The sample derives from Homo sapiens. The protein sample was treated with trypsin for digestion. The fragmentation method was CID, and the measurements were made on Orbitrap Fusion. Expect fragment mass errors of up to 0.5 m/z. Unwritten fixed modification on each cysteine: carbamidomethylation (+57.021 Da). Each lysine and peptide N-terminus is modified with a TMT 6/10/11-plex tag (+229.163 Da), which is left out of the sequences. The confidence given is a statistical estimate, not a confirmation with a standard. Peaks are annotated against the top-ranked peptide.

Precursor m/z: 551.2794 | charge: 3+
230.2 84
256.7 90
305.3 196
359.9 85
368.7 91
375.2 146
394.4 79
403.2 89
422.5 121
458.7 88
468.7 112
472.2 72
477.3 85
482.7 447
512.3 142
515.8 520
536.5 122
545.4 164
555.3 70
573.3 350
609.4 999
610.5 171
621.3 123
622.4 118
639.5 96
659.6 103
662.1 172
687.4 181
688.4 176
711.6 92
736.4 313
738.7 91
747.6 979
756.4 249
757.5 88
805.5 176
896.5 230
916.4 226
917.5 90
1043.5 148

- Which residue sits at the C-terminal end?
  Arginine, R.

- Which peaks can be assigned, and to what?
  256.7: y4^2; 305.3: y5^2; 375.2: y3; 394.4: y9^3; 458.7: y7^2; 472.2: b2; 512.3: y4; 555.3: b3-18; 573.3: b3; 609.4: y5; 610.5: y5+i; 639.5: b8^2; 736.4: b4; 756.4: y6; 757.5: y6+i; 896.5: b5; 916.4: y7; 917.5: y7+i; 1043.5: b6

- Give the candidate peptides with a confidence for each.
  QNTYCFPHSLR
Reliability: almost certain

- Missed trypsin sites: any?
  The peptide contains none.

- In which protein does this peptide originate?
  GTPase-activating protein and VPS9 domain-containing protein 1 (GAPVD1, Q14C86), residues 271 to 281.

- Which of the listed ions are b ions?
  b2, b3, b4, b5, b6 and b8.